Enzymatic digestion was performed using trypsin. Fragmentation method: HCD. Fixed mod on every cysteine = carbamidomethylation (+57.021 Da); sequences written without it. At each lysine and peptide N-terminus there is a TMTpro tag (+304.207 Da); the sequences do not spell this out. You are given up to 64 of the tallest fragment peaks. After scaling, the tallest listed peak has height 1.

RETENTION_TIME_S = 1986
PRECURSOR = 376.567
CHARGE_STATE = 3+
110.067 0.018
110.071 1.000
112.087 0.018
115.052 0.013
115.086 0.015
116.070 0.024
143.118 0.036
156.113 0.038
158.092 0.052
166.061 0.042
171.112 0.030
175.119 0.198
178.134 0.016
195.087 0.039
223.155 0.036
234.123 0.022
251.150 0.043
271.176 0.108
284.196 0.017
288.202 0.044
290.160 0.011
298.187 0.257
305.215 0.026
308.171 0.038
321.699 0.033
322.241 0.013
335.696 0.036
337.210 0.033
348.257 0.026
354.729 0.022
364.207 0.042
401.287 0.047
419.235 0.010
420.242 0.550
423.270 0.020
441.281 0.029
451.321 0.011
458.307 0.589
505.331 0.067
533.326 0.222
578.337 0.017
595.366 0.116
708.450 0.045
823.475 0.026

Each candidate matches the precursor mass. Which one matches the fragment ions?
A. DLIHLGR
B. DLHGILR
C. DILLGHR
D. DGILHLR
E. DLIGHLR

Candidate B.

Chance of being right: 99%
Marked peaks: 110.071 immonium H, 112.087 immonium R-NH3, 143.118 int. GI-CO, 158.092 y1-NH3, 171.112 int. GI, 175.119 y1, 195.087 int. HG, 223.155 int. LH-CO, 251.150 int. LH, 271.176 y2-NH3, 284.196 int. GIL, 288.202 y2, 298.187 y5(2+), 305.215 cleaved tag, 308.171 int. LHG, 335.696 b3(2+), 354.729 y6(2+), 364.207 b4(2+), 401.287 y3, 420.242 b1, 441.281 y4-NH3, 458.307 y4, 505.331 a2, 533.326 b2, 578.337 y5-NH3, 595.366 y5, 708.450 y6